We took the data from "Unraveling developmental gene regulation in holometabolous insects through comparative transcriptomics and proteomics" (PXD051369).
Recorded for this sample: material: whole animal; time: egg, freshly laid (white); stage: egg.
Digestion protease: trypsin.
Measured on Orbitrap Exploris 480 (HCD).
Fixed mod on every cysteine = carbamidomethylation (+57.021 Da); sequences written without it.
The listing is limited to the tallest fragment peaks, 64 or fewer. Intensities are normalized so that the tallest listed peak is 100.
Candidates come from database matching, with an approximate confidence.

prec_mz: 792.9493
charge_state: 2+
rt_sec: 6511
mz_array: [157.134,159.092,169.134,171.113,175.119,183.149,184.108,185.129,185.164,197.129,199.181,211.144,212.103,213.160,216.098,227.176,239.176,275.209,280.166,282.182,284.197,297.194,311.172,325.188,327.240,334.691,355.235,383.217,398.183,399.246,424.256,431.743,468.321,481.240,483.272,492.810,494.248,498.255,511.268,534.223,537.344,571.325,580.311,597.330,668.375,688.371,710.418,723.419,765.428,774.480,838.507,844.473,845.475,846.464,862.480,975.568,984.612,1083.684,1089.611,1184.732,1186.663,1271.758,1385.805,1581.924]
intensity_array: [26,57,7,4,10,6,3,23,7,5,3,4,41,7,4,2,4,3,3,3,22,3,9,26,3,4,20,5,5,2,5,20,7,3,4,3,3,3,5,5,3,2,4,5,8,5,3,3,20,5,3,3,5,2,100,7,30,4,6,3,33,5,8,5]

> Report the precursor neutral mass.
1583.884 Da, from (m/z − 1.00728) × 2.

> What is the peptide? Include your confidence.
VLWPNLPPPPALDR
Conf.: very high, 99%
Could also be: none close

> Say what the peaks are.
159.092,Imm-W
175.119,y1
183.149,int. LP-CO
184.108,int. PN-CO
185.164,a2
211.144,int. LP
212.103,int. PN
213.160,b2
282.182,int. PAL
325.188,int. PNL
383.217,y7 2+
398.183,int. WPN
431.743,y8 2+
511.268,int. LWPN
571.325,y5
668.375,y6
723.419,b6
765.428,y7
844.473,y8-H2O
862.480,y8
975.568,y9
1089.611,y10
1186.663,y11
Looks chimeric with: AIVAIITNPVNSTVPIASEVLKK (3+, m/z 793.14): b2 185.129, y2 275.209, b3 284.197, b4 355.235, b5 468.321, y7 774.480, y9 984.612, y10 1083.684, y11 1184.732, y12 1271.758, y13 1385.805, y15 1581.924